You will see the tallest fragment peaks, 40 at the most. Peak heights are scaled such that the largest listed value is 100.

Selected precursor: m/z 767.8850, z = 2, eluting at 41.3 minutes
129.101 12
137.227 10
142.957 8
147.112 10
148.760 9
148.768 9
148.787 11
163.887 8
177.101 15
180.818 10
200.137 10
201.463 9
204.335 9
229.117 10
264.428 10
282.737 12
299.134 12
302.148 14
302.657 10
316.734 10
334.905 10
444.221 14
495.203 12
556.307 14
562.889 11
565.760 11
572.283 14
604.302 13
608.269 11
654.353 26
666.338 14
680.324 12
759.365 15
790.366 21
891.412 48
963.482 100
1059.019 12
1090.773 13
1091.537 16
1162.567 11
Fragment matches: {"147.11": "y1 +K", "654.35": "y6", "963.48": "y9 +PPD", "1091.54": "y10 +Q", "1162.57": "y11 +A", "302.15": "b2 +[Carbamidomethyl]-FP", "444.22": "b4 +AA", "572.28": "b5 +Q", "129.10": "y1-H2O", "200.14": "y2-H2O", "177.10": "a1", "759.37": "p-NH3++"}
Putative IDs:
  [Carbamidomethyl]-FPAAQPPDPNQPAK - 0.35
  anything else - 0.65
Neutral mass: 1533.755 Da

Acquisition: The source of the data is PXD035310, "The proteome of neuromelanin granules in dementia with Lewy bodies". Biological source: Homo sapiens. Enzyme used for proteolysis: trypsin. Mass spectrometer Orbitrap Fusion Lumos, fragmentation HCD.